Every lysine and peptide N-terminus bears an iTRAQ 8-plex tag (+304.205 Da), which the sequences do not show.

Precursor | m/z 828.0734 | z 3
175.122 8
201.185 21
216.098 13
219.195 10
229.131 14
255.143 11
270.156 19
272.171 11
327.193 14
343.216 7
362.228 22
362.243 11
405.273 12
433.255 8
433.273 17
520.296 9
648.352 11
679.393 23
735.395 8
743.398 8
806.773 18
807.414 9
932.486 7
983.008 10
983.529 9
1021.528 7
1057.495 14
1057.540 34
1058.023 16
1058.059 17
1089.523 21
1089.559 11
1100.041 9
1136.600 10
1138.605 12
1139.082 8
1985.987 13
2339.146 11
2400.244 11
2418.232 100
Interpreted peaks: y1 175.122, y2 272.171, y7 743.398, b1 362.228, b2 433.273, b3 520.296, b4 648.352, b5 735.395, b8 1021.528, y2-NH3 255.143, y7-CH4SO 679.393, b7-H2O 932.486, a2 405.273
Likeliest peptide: GASQSQSATSATTTRPGVM[Oxidation]APR - 0.90
Molecular formula: C93[13C]7H172N33[15N]O37S | Calculated mass: 2481.2549 Da | Intensity explained: 26% | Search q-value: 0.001 | From protein: MLO-like protein (MLO, A0A444Y7V0) | Protein's organism: Arachis hypogaea | Measured neutral mass: 2481.198 Da

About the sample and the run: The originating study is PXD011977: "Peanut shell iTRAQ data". organism=Arachis hypogaea. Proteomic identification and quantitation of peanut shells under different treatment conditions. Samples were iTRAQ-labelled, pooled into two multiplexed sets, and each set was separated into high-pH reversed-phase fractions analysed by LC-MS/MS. Proteins were cut into peptides with trypsin. Instrument for these spectra: TripleTOF 5600.